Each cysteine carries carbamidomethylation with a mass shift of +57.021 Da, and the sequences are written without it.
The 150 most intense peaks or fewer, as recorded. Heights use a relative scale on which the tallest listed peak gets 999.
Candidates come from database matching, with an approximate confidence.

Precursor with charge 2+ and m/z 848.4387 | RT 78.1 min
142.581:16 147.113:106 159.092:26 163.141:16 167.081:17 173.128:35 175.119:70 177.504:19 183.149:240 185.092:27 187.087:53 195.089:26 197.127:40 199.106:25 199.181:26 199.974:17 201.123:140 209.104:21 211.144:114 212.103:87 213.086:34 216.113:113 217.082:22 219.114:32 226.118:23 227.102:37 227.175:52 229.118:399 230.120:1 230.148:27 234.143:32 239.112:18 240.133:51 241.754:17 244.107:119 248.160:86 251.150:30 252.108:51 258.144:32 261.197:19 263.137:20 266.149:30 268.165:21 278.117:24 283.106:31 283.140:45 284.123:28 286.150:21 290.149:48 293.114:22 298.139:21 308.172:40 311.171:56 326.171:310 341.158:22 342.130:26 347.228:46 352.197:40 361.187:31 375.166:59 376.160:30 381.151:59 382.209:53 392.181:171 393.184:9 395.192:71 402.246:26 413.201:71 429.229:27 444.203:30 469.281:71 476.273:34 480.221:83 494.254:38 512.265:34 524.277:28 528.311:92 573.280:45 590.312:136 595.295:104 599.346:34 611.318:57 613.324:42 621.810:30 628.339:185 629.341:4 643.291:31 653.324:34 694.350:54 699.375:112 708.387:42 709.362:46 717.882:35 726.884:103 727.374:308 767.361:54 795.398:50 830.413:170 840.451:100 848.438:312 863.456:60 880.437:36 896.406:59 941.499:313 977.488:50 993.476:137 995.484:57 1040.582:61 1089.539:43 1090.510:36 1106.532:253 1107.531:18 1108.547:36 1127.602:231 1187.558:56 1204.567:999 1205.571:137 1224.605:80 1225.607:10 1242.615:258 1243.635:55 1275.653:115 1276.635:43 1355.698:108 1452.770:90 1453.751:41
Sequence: GWPLDSVTLHNEVTK (prob. 99%)
Mods: none
Chemical formula: C76H118N20O24
Monoisotopic mass: 1694.8628 Da
Backbone bonds with an ion: 13 of 14
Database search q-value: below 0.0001
Order not shown by the fragments: G1-W2
Fragment matches:
  147.113 y1
  248.160 y2
  347.228 y3
  476.273 y4
  590.312 y5
  727.374 y6
  840.451 y7
  941.499 y8
  1040.582 y9
  1127.602 y10
  1242.615 y11
  621.810 y11 2+
  1355.698 y12
  1452.770 y13
  726.884 y13 2+
  244.107 b2
  341.158 b3
  230.148 y2-H2O
  573.280 y5-NH3
  709.362 y6-H2O
  1224.605 y11-H2O
  717.882 y13-H2O 2+
  216.113 a2
  848.438 prec 2+
  326.171 PLD internal
  352.197 TLH internal
  381.151 HNE internal
  413.201 PLDS internal
  480.221 HNEV internal
  159.092 imm W
  1225.607 y11-H2O 13C
Likely interfering peptide: VEYVPNYMAPEVQR (2+, m/z 847.91): y1 175.119, b2 229.118, b3 392.181, y3 402.246, y5 628.339, y6 699.375, y7 830.413, y8 993.476, y10 1204.567

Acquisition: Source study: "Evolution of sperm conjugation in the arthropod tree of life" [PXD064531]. The sample: organism: Cuerna striata; material: spermatostyles (pooled from several males); extract: SDS-PAGE gel slice, in-gel tryptic digest; fraction: gel slice 2. Proteins were proteolysed with trypsin. The mass spectrometer used for acquisition was Orbitrap Fusion Lumos.